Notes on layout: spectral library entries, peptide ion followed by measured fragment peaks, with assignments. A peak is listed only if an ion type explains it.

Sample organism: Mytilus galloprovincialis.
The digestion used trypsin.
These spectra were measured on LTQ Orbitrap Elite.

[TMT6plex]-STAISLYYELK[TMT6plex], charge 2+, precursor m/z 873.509
230.170 1.000 intact tag
689.403 0.912 b5
489.287 0.843 b3
602.371 0.656 b4
802.488 0.583 b6
781.466 0.555 y4
965.551 0.540 b7
376.275 0.486 y1
944.530 0.440 y5
1144.642 0.428 y7
418.250 0.403 b2
489.359 0.376 y2
1128.615 0.329 b8
136.076 0.278 imm Y
461.292 0.274 a3
618.402 0.254 y3
317.202 0.216 b1
574.376 0.211 a4
671.394 0.177 b5-H2O
1057.608 0.157 y6
289.207 0.132 a1
390.255 0.124 a2
784.474 0.120 b6-H2O
937.549 0.116 a7
774.489 0.112 a6
1100.616 0.079 a8
471.277 0.053 b3-H2O
364.186 0.052 internal SLY
Conf.: high, 99%